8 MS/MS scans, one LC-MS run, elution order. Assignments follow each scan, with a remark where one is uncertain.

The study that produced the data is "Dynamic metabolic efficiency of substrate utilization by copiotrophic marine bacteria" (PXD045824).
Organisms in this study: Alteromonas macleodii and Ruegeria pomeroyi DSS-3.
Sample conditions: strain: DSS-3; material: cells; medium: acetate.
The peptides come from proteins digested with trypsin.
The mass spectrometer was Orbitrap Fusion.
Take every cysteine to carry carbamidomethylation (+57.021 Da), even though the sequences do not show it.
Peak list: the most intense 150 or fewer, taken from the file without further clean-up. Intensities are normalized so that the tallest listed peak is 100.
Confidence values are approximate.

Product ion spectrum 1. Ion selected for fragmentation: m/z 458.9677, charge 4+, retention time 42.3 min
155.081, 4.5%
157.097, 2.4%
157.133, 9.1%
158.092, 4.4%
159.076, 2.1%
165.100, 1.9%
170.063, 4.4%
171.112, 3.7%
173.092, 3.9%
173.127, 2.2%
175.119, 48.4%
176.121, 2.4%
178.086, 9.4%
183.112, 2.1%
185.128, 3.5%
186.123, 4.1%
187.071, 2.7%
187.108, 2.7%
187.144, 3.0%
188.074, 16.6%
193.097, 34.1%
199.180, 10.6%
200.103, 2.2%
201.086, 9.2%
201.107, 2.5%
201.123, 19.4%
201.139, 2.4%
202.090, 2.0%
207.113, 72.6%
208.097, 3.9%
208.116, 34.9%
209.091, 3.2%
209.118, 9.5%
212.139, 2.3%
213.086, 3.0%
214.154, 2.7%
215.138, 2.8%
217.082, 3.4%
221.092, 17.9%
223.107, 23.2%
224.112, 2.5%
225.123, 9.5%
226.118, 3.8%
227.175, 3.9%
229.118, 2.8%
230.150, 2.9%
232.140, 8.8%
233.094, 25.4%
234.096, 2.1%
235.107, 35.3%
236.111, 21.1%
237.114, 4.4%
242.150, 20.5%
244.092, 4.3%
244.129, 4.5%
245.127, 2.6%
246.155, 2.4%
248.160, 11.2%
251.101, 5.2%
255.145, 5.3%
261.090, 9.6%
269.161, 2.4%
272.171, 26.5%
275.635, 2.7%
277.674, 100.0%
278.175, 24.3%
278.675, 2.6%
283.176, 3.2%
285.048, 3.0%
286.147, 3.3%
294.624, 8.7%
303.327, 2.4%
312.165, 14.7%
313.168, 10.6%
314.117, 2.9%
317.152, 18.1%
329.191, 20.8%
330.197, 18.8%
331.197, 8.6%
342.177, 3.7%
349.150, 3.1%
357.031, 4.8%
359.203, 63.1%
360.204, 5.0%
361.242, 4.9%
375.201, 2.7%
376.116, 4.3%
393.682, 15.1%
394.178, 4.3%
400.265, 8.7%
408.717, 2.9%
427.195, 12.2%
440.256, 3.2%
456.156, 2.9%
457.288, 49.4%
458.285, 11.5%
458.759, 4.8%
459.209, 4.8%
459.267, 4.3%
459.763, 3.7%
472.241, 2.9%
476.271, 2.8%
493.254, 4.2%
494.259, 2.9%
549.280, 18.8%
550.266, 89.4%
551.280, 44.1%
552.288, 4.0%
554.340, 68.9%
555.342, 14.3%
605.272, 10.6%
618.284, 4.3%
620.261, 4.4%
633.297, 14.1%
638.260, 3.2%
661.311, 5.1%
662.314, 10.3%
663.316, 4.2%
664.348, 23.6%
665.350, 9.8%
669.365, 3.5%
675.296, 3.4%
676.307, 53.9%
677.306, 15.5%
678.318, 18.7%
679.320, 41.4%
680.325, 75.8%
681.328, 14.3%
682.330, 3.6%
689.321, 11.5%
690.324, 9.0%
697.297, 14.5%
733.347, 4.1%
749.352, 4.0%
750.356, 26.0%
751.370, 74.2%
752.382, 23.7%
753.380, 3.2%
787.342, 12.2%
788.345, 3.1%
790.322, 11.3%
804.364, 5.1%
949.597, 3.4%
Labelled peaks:
  158.09 y1-NH3
  175.12 y1
  176.12 y1+i
  233.09 a2
  234.10 a2+i
  244.09 internal DGA
  255.15 y2-NH3
  261.09 b2
  269.16 y5-NH3^2
  272.17 y2
  277.67 y5^2
  278.18 y5^2+i
  278.68 y5^2+2i
  283.18 internal PGK
  376.12 b3
  400.27 y3
  440.26 y4-NH3
  457.29 y4
  472.24 internal DIDK
  554.34 y5
  555.34 y5+i
  669.37 y6
Rank 1: MEDIDKTSDGADPGKPR isolated at M+1 (confidence 0.99)
Protein match: AsmA-like C-terminal domain-containing protein (SPO2227, Q5LRA2); Organism: Ruegeria pomeroyi

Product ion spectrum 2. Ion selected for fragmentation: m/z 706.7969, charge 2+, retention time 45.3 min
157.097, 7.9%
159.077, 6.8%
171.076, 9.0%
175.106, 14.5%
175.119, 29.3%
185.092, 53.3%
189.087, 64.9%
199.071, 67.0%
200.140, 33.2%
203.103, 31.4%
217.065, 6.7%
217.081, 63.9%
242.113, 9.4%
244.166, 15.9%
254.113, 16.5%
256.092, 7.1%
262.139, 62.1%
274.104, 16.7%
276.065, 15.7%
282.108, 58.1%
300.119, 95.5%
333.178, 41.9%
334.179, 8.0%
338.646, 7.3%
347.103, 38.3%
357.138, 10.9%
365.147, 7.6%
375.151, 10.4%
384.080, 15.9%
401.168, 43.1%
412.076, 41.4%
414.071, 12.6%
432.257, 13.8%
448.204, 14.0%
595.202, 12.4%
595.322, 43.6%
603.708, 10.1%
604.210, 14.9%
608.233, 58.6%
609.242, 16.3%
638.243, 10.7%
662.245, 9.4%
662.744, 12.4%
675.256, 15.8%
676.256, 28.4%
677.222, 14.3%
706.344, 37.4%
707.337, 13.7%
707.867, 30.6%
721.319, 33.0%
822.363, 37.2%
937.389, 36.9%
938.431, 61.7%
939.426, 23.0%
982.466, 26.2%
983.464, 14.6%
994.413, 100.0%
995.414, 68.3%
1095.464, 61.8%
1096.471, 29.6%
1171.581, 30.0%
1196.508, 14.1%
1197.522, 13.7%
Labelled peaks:
  159.08 internal TG
  175.11 internal TT-CO
  185.09 internal TT-H2O
  189.09 a2
  199.07 b2-H2O
  200.14 internal AK
  203.10 internal TT
  217.08 b2
  256.09 internal TGD-H2O
  262.14 y2
  274.10 internal TGD
  276.07 internal CD
  300.12 b3-H2O
  333.18 y3
  334.18 y3+i
  347.10 internal CDA
  375.15 internal TTGD
  401.17 b4-H2O
  448.20 y4
  608.23 y5
  609.24 y5+i
  721.32 y6
  822.36 y7
  937.39 y8
  994.41 y9
  995.41 y9+i
  1095.46 y10
  1096.47 y10+i
  1196.51 y11
Rank 1: DTTTGDTLCDAKD (confidence 0.99)
Protein match: Elongation factor G (fusA, Q5LMR4); Organism: Ruegeria pomeroyi

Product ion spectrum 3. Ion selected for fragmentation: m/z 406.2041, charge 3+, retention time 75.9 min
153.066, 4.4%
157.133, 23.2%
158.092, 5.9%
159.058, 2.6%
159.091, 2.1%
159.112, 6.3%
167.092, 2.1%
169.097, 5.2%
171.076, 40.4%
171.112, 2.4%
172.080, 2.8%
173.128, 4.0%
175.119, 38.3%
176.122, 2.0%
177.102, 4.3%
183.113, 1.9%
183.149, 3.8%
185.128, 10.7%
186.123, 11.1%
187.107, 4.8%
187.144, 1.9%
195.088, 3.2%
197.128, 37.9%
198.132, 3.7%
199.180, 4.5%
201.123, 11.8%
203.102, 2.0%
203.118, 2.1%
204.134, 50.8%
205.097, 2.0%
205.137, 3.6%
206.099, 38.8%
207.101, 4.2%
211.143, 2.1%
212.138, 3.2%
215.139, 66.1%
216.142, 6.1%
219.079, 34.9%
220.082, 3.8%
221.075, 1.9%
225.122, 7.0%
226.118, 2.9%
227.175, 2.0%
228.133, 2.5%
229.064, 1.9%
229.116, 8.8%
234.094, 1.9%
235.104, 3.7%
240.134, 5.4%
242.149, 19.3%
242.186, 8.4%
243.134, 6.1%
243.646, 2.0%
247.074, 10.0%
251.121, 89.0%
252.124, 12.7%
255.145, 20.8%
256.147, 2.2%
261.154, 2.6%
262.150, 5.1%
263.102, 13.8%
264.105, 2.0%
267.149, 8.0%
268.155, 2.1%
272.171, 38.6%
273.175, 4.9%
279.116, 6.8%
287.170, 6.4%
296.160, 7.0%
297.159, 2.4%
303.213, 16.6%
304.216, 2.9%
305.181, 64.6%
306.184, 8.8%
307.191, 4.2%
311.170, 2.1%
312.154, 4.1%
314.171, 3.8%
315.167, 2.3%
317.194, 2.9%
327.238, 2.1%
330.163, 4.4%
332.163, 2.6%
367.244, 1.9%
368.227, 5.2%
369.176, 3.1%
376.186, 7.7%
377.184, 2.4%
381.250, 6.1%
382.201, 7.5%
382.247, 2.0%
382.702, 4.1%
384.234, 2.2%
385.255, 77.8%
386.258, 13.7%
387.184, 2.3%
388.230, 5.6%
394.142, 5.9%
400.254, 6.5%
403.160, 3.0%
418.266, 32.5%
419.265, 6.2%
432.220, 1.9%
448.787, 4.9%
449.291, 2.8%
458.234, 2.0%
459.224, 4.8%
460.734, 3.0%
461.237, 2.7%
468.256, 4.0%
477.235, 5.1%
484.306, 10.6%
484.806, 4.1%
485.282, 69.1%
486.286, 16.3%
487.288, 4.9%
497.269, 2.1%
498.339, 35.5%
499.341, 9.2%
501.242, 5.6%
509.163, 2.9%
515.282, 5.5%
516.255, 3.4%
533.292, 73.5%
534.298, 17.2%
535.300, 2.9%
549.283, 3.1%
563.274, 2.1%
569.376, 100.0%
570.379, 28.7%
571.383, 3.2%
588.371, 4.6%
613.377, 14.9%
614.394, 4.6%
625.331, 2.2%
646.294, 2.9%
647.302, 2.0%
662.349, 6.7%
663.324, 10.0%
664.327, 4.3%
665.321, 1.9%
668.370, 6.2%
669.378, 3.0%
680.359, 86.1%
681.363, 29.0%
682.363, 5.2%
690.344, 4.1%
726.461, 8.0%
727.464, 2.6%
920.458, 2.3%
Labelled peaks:
  158.09 y1-NH3
  175.12 y1
  176.12 y1+i
  267.15 a2
  303.21 y2
  304.22 y2+i
  332.16 y5^2
  432.22 y7^2
  460.73 y8^2
  461.24 y8^2+i
  549.28 y4
  646.29 y5-NH3
  647.30 y5-NH3+i
  663.32 y5
  664.33 y5+i
  920.46 y8
Rank 1: FFGSLNMDKR isolated at M+2 (confidence 0.45); anything else (confidence 0.55)

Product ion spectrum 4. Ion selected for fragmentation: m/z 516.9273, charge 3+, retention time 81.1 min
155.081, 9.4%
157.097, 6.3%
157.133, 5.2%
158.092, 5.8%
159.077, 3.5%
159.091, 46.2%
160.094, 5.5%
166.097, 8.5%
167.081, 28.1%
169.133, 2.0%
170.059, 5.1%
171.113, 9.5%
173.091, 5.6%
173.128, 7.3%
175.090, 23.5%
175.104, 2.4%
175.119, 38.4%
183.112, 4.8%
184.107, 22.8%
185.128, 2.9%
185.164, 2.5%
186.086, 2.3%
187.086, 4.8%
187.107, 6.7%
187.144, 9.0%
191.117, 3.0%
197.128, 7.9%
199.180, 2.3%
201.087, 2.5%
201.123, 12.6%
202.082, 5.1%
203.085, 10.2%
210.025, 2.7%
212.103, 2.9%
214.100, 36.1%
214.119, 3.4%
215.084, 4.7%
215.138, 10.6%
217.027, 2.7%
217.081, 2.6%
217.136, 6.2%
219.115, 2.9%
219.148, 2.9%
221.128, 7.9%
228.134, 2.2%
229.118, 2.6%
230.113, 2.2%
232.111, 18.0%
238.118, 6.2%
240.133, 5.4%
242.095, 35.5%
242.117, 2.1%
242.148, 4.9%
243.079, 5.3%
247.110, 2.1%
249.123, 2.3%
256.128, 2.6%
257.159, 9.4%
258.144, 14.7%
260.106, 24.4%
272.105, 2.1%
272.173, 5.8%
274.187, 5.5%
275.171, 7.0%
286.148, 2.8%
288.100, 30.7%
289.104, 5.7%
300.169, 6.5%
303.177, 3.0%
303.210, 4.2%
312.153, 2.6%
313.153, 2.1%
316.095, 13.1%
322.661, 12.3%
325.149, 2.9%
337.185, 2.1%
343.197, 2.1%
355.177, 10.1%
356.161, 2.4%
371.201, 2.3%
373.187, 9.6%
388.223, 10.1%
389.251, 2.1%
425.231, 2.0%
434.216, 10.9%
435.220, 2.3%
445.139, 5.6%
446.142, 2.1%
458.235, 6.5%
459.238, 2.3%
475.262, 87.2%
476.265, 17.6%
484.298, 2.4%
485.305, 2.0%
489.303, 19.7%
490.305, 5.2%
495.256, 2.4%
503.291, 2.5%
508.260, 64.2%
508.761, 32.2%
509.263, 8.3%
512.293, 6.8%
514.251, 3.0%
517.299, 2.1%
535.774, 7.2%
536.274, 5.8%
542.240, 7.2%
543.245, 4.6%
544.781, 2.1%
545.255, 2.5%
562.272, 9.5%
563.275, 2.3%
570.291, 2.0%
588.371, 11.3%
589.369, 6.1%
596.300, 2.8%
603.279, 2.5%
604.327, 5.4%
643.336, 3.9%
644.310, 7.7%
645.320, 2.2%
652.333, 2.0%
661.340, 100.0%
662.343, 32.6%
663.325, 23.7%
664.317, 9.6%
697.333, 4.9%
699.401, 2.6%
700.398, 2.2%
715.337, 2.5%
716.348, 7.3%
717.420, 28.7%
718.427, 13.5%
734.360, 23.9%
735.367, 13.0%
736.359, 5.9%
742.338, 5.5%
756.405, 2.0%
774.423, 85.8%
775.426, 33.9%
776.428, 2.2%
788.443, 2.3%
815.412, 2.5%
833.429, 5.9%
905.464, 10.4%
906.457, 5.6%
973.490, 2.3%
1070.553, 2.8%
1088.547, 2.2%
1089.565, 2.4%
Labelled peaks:
  158.09 y1-NH3
  175.09 a2
  175.12 y1
  203.09 b2
  232.11 a3
  238.12 internal PGT-H2O
  240.13 internal GLS-H2O
  242.10 b3-H2O
  256.13 internal PGT
  258.14 internal GLS
  260.11 b3
  286.15 y2-NH3
  303.18 y2
  355.18 b4-H2O
  373.19 b4
  434.22 y3
  435.22 y3+i
  535.77 y10-H2O^2
  536.27 y10-H2O^2+i
  544.78 y10^2
  545.26 y4-NH3
  562.27 y4
  563.28 y4+i
  663.33 y5
  697.33 b8-H2O
  715.34 b8
  716.35 y6-H2O
  734.36 y6
  735.37 y6+i
  815.41 y7-H2O
  833.43 y7
  973.49 y9-H2O
  1070.55 y10-H2O
  1088.55 y10
Rank 1: AMGLSPGTVATQMQR isolated at M+1 (confidence 0.99)
Protein match: 20-beta-hydroxysteroid dehydrogenase, putative (SPO3440, Q5LMX2); Organism: Ruegeria pomeroyi

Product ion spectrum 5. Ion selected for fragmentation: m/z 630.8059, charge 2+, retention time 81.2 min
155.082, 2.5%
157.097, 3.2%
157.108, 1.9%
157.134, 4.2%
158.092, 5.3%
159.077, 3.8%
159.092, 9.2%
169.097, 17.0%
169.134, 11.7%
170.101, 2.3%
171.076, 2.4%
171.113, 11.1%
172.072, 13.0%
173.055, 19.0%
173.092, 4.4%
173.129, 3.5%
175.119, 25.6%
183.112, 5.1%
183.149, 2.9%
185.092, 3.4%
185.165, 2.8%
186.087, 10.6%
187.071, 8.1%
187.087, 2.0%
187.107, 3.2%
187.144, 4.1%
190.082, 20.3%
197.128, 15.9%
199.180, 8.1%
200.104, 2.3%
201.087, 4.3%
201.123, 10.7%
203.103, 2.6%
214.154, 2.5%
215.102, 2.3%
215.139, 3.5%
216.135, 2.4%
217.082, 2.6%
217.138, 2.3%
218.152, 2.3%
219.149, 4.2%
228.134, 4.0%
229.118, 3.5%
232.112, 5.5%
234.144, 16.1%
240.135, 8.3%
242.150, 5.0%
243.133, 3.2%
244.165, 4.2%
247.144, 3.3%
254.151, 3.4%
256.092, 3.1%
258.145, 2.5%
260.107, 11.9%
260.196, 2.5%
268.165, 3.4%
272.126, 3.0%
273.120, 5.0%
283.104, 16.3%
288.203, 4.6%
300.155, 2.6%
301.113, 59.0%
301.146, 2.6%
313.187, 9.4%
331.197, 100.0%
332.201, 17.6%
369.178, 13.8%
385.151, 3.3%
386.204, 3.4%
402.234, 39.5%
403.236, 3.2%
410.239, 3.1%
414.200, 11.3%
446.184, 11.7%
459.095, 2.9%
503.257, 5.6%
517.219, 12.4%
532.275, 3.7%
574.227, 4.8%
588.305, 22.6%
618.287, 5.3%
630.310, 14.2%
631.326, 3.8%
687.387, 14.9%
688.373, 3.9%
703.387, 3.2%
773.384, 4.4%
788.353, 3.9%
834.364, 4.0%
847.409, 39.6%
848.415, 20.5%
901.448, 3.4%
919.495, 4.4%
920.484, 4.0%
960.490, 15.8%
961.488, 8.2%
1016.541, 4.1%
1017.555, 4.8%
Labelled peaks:
  157.10 internal PS-CO
  158.09 internal GQ-CO
  159.09 imm. W
  169.10 internal AP
  170.10 internal AP+i
  173.06 b2
  185.09 internal PS
  186.09 internal GQ
  214.15 internal QI-CO
  216.14 y2-H2O
  232.11 internal CV-CO
  234.14 y2
  242.15 internal QI
  260.11 internal CV
  273.12 a3
  283.10 b3-H2O
  301.11 b3
  313.19 y3-H2O
  331.20 y3
  332.20 y3+i
  386.20 a4
  402.23 y4
  403.24 y4+i
  414.20 b4
  446.18 internal CVW
  517.22 internal CVWA
  574.23 b5
  687.39 y6
  847.41 y7
  848.42 y7+i
  960.49 y8
  961.49 y8+i
Rank 1: N(deam)GQICVWAPSK (confidence 0.98)
Protein match: dihydroneopterin aldolase (SPO1362, Q5LTQ1); Organism: Ruegeria pomeroyi

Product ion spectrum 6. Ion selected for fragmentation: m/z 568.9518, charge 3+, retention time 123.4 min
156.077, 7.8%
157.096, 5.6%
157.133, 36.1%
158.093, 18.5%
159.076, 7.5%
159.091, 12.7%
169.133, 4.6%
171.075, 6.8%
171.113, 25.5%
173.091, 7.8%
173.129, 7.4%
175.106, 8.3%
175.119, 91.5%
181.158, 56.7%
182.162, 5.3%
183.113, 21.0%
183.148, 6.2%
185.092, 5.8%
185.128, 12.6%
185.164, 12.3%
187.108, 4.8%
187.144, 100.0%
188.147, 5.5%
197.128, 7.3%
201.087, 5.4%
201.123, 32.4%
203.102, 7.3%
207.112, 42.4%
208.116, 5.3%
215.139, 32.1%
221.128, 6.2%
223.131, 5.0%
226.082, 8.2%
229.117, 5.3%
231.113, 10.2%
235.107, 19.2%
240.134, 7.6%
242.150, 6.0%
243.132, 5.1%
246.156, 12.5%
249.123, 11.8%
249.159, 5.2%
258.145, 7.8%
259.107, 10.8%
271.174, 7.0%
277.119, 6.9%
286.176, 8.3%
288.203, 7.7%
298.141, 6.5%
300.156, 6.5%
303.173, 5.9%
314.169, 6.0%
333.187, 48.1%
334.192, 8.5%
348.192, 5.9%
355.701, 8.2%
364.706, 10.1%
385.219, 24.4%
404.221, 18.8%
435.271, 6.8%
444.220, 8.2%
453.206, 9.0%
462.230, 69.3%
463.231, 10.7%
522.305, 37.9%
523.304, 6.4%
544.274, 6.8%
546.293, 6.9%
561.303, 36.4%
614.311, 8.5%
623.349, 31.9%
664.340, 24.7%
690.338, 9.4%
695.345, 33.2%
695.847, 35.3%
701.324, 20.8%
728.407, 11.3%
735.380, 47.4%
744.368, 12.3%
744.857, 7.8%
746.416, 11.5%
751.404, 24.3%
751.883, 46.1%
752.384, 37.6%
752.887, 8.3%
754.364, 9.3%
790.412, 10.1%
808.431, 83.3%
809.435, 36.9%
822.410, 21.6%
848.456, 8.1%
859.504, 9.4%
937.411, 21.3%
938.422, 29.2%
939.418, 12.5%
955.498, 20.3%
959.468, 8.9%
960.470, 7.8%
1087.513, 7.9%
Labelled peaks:
  158.09 y1-NH3
  171.11 b2
  175.12 y1
  240.13 b3-H2O
  258.15 b3
  271.17 y2-NH3
  288.20 y2
  303.17 y5-H2O^2
  348.19 internal LSF
  435.27 y3
  522.31 y4
  523.30 y4+i
  623.35 y5
  751.40 y7
  808.43 y8
  809.44 y8+i
  955.50 y9
Rank 1: GLSFENTFGGATSFLR isolated at M+1 (confidence 0.99)
Protein match: Agmatinase (speB-3, Q5LQM1); Organism: Ruegeria pomeroyi

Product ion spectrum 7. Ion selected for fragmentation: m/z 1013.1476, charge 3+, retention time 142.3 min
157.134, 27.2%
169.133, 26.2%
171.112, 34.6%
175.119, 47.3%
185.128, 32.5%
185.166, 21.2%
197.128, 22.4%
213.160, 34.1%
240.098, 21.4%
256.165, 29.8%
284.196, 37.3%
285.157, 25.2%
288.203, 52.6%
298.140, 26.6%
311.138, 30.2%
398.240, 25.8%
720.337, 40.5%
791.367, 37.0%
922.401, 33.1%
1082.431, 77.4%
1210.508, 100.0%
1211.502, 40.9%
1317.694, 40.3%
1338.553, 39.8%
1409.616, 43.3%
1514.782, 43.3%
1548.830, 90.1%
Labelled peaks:
  157.13 internal AL-CO
  171.11 b2
  175.12 y1
  185.13 internal AL
  284.20 b3
  311.14 internal YF
  720.34 y6
  791.37 y7
  922.40 y8
  1082.43 y9
  1210.51 y11
  1211.50 y11+i
  1317.69 b13
  1338.55 y12
  1409.62 y13
Rank 1: VALLGDAAHPMLQYFAQGACMAMEDAVR isolated at M+1 (confidence 0.90)
Protein match: Monooxygenase, putative (SPO3692, Q5LM72); Organism: Ruegeria pomeroyi

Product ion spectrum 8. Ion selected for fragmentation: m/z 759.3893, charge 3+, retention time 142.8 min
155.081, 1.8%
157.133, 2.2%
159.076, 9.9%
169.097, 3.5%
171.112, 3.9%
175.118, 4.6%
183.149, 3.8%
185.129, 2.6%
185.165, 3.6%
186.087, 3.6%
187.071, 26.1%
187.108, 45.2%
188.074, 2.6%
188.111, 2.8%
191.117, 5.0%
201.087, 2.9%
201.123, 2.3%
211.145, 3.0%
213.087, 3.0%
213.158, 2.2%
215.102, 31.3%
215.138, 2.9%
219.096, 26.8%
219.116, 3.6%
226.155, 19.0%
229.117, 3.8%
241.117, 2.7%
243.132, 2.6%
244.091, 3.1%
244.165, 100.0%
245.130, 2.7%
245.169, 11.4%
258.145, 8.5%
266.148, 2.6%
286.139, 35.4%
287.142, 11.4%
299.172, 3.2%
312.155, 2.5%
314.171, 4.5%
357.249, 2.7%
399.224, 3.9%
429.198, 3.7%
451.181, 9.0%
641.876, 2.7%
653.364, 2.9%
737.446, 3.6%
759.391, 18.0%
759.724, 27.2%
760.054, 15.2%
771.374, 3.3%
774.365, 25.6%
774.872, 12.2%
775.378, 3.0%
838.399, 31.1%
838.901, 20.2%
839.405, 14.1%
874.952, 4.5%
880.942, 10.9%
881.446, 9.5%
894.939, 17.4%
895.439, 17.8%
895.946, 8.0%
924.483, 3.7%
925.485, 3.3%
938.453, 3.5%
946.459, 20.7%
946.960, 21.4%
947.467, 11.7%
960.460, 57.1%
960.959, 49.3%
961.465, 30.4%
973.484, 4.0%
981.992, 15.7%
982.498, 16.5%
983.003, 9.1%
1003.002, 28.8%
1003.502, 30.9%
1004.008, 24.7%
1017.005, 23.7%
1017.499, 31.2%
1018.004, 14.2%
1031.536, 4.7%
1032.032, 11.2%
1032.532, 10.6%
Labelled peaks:
  183.15 internal IP-CO
  185.17 internal VL-CO
  187.11 a2
  188.11 a2+i
  201.12 internal LD-CO
  211.15 internal IP
  213.16 internal VL
  215.10 b2
  226.16 y2-H2O
  229.12 internal LD
  244.09 internal DQ
  244.17 y2
  245.13 internal IM
  245.17 y2+i
  314.17 b3
  357.25 y3
  429.20 b4
  759.39 prec^3
  759.72 prec^3+i
  760.05 prec^3+2i
  774.37 b14^2
  774.87 b14^2+i
  775.38 b14^2+2i
  838.40 b15^2
  838.90 b15^2+i
  839.41 b15^2+2i
  874.95 y15^2
  894.94 b16^2
  895.44 b16^2+i
  895.95 b16^2+2i
  924.48 y16^2
  960.46 b17^2
  960.96 b17^2+i
  961.47 b17^2+2i
  973.48 y17-NH3^2
  981.99 y17^2
  982.50 y17^2+i
  983.00 y17^2+2i
  1017.01 b18^2
  1017.50 b18^2+i
  1018.00 b18^2+2i
  1031.54 y18^2
  1032.03 y18^2+i
  1032.53 y18^2+2i
Rank 1: DVVDVLEQAGDRLDQIMIPK plus a sodium ion in place of a proton (+21.982 Da), site not determined (confidence 0.40); anything else (confidence 0.60)